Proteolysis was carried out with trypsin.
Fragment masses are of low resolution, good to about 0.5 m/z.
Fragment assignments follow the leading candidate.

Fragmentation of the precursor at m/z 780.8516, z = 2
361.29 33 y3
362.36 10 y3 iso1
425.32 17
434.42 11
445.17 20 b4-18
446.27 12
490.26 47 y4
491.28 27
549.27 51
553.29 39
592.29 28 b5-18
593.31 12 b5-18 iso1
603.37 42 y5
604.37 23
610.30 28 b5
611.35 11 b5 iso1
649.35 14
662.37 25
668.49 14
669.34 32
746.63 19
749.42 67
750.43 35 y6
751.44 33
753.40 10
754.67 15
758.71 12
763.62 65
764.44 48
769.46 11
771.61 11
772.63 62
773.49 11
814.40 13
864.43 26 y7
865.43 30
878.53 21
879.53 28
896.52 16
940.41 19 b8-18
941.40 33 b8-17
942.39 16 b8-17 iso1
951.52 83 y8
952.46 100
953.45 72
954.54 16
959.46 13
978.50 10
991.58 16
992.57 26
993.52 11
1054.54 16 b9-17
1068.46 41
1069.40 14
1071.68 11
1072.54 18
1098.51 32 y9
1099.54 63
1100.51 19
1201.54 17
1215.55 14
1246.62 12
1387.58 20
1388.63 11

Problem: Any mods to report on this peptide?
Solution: No, none.

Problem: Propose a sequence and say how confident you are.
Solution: EADFFSNFIEGER
Assignment confidence: very high, 99%

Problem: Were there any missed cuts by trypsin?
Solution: There are none.